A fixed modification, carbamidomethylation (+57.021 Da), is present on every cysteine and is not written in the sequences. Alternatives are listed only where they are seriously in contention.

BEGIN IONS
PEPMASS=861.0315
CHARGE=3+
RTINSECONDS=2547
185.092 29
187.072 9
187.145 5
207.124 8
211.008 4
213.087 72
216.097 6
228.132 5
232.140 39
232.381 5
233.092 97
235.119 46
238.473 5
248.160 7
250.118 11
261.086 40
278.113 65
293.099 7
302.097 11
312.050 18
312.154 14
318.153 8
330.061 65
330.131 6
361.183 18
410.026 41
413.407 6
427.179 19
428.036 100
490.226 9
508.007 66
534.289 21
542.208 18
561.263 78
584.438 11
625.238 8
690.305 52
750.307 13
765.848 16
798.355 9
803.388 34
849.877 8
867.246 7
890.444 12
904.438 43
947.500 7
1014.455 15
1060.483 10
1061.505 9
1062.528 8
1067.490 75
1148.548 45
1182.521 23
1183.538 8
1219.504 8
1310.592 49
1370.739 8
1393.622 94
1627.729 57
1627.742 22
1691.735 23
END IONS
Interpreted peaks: 232.140 is y2 +GR, 361.183 is y3 +E, 490.226 is y4 +E, 561.263 is y5 +A, 690.305 is y6 +E, 803.388 is y7 +L, 904.438 is y8 +T, 1182.521 is y10 +DY, 1310.592 is y11 +Q, 1691.735 is y14 +PHM(ox), 278.113 is b2 +YN, 1393.622 is y12-64, 1627.729 is y14-64, 261.086 is b2-17, 250.118 is a2, 302.097 is DDA internal, 312.154 is PDV internal, 330.131 is DVD internal, 427.179 is PDVD internal, 542.208 is PDVDD internal, 625.238 is PHM(ox)QD internal
Possible sequences: {"YNPDVDDAPHM(ox)QDYTLEAEEGR": 0.99}
PTMs: oxidation on M11 | Calculated mass: 2580.0711 Da | Mass error: +0.6 ppm | Intensity explained: 44% | Cleavages seen: 11 of 21 | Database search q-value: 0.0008 | Order not shown by the fragments: Y1-N2, P3-A8, P9-M11, D13-Y14, G21-R22

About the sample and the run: Proteins were subjected to digestion with trypsin.